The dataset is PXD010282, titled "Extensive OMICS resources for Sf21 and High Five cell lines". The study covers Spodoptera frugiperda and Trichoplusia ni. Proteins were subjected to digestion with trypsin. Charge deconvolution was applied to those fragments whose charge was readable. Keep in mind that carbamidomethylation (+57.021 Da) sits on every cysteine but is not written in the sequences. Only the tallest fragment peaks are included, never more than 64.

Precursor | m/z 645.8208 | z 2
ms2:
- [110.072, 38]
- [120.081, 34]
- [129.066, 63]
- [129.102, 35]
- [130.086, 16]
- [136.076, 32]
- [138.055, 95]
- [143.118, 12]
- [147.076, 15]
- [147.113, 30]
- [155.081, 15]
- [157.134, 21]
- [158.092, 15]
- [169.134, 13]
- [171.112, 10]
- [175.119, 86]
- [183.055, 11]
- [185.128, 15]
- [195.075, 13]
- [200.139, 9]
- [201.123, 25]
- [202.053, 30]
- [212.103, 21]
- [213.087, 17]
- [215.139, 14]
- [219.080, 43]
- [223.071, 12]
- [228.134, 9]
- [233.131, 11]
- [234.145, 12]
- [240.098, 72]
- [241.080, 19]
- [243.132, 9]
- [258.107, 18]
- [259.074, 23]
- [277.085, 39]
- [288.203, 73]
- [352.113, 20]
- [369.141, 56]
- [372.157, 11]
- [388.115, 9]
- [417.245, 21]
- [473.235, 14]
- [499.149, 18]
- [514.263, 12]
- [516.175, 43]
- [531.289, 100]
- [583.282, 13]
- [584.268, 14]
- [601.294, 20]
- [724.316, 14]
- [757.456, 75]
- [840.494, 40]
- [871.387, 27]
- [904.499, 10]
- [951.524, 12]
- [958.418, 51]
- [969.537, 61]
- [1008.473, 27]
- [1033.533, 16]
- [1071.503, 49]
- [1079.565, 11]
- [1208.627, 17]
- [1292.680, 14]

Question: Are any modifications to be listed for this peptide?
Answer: Yes, report oxidation on M4.

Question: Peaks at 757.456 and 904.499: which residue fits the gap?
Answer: The spacing comes out at 147.043. That corresponds to methionine (M) with oxidation, residue mass 147.035.

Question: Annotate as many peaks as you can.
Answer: {"158.092": "y1-NH3", "175.119": "y1", "240.098": "b2-H2O", "241.080": "b2-NH3", "258.107": "b2", "288.203": "y2", "369.141": "b3-H2O", "417.245": "y3", "514.263": "y4-NH3", "516.175": "b4-H2O", "531.289": "y4", "757.456": "y6", "840.494": "y7-CH4SO", "904.499": "y7", "969.537": "y8-CH4SO", "1033.533": "y8"}

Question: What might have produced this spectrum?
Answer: {"EQEM[Oxidation]LLNELR": "very strong"}